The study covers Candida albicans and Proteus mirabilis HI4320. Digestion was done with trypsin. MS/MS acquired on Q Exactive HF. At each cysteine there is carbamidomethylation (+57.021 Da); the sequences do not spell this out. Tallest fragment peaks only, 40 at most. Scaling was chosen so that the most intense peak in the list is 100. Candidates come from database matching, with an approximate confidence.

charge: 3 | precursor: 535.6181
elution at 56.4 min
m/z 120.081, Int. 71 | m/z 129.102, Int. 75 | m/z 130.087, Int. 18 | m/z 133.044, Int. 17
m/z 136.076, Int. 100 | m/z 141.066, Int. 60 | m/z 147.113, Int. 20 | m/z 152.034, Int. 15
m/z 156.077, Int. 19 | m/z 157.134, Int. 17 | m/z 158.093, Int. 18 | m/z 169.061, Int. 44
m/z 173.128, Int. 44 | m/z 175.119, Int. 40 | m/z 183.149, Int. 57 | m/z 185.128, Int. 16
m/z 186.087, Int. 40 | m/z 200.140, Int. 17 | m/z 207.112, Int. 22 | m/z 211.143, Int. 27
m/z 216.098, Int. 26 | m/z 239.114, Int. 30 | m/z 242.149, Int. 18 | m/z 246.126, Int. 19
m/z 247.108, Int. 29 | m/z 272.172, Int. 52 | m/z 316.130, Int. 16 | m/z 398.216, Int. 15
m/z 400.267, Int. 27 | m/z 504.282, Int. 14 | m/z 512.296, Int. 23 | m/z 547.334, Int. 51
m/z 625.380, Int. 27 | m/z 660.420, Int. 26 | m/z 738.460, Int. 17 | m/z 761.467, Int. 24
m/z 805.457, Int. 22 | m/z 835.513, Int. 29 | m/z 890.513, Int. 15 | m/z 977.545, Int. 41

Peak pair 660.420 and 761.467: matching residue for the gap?
A gap of 101.047 fits threonine (T), residue mass 101.048.

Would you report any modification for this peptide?
No modification to report.

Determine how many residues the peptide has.
Peptide length = 14 residues.

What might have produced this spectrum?
ANNTNLSETLFKPR (firm, 99%)

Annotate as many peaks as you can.
immonium F 120.081
a2 158.093
b2-17 169.061
y1 175.119
b2 186.087
y2 272.172
y3 400.267
y4 547.334
y5 660.420
y6 761.467
y7 890.513
y8 977.545

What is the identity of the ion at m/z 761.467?
m/z 761.467 corresponds to y6, i.e. the last 6 residues (TLFKPR), charge 1+.

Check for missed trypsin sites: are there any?
Zero.

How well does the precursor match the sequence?
Expected m/z 535.6179; deviation +0.4 ppm.